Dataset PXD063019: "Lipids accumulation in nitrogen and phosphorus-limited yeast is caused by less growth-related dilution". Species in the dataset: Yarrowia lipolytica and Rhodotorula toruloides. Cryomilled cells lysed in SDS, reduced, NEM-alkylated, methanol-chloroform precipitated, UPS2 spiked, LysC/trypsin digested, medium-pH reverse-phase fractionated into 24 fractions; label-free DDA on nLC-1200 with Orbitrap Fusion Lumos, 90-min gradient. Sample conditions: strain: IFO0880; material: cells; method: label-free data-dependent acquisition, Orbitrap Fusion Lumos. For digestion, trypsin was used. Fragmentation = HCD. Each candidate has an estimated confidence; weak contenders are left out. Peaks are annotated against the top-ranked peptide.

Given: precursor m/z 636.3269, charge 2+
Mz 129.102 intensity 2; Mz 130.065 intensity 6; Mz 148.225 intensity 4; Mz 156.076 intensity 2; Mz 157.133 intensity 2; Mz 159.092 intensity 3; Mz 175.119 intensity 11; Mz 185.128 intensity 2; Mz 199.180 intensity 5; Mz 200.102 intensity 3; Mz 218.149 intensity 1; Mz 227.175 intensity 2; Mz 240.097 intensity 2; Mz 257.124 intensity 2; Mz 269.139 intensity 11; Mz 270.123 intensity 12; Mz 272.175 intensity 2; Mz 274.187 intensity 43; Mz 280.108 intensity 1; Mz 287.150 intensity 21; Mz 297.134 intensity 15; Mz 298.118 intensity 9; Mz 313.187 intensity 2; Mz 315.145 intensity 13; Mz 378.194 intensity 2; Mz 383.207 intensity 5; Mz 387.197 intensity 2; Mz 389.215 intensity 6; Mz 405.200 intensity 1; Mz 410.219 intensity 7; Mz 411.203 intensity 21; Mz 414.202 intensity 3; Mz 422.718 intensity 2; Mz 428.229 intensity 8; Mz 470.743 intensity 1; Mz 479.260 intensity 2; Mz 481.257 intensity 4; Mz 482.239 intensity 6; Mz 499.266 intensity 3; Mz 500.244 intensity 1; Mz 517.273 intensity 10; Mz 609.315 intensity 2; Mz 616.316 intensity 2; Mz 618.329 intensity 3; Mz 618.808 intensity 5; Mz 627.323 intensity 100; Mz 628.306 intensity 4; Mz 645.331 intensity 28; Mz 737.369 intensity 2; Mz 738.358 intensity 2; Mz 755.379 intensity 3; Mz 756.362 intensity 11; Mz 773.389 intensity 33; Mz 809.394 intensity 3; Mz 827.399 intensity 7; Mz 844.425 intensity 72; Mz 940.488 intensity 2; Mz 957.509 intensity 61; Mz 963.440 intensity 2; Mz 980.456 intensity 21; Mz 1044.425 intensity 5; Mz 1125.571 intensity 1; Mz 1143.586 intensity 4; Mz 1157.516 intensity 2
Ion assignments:
m/z 627.323: b5
m/z 844.425: y7
m/z 957.509: y8
m/z 274.187: y2
m/z 773.389: y6
m/z 645.331: y5
m/z 411.203: b3-17
m/z 287.150: a2
m/z 980.456: b8-18
m/z 297.134: b2-18
m/z 315.145: b2
m/z 756.362: y6-17
m/z 175.119: y1
m/z 517.273: y4
m/z 298.118: b2-17
m/z 428.229: b3
m/z 827.399: y7-17
m/z 410.219: b3-18
m/z 482.239: b4-17
m/z 389.215: y3
m/z 628.306: y5-17
m/z 481.257: b4-18
m/z 1143.586: y9
m/z 755.379: b6
m/z 414.202: y7-17^2+
m/z 159.092: immonium W
m/z 200.102: int. AQ
m/z 499.266: b4
m/z 378.194: y6-18^2+
m/z 940.488: y8-17
m/z 738.358: b6-17
m/z 479.260: y8^2+
m/z 157.133: int. LA-28
m/z 313.187: int. LAQ
m/z 422.718: y7^2+
m/z 387.197: y6^2+
m/z 257.124: int. QQ
m/z 609.315: b5-18
m/z 737.369: b6-18
m/z 185.128: int. LA
m/z 1125.571: y9-18
m/z 470.743: y8-17^2+
m/z 500.244: y4-17
Call: QWLAQQQDVR (prob. 0.99)
Elemental formula: C55H86N18O17 | Monoisotopic mass: 1270.6418 Da | Precursor mass error: -2.0 ppm | Share of listed intensity explained: 88% | Bond coverage: 9 of 9 | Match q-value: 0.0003 | Order not fixed by the main ion series: none